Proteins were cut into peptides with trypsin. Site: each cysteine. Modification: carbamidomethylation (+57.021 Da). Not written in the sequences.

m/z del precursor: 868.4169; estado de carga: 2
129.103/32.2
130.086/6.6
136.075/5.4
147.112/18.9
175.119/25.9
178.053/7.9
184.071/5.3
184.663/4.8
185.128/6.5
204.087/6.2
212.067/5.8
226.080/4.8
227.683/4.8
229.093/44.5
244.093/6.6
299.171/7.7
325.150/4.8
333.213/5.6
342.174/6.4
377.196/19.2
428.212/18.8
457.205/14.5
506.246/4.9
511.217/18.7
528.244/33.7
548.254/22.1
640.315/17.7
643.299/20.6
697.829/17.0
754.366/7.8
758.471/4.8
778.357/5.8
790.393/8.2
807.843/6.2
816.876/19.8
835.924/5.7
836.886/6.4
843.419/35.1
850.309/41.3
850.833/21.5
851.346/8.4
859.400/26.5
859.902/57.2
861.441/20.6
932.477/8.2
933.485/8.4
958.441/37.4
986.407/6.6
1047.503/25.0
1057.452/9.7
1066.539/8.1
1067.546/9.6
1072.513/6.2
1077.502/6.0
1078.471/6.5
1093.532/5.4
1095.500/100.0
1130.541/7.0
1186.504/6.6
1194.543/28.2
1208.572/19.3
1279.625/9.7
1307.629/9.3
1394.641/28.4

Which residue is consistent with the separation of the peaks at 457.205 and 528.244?
The match is alanine (A): gap 71.039, residue mass 71.037.

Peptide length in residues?
It contains 15 residues.

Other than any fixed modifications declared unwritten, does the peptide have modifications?
The answer is no.

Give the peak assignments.
y(1) +R = 175.119; y(3) +MA = 377.196; y(5) +HE = 643.299; y(7) +TV = 843.419; y(8) +D = 958.441; y(9) +H = 1095.500; y(9)^2 = 548.254; y(11) +AI = 1279.625; y(11)^2 = 640.315; y(12) +D = 1394.641; y(12)^2 = 697.829; y(13)^2 +L = 754.366; b(2) +NN = 229.093; b(3) +L = 342.174; b(4) +D = 457.205; b(5) +A = 528.244; b(10) = 1093.532; y(9)-17 = 1078.471; b(2)-17 = 212.067; b(3)-17 = 325.150; b(5)-17 = 511.217; parent-18^2 = 859.400; parent-17^2 = 859.902

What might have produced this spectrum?
NNLDAIHDTVHEMAR - very strong
Likely also present: LANEIM[+15.9949]DAANNTGASVK [z=2] - y(1) = 147.112; b(2) = 185.128; b(3) = 299.171; y(3) = 333.213; b(4) = 428.212; y(9) = 861.441; y(10) = 932.477; y(11) = 1047.503; y(12) = 1194.543; y(13) = 1307.629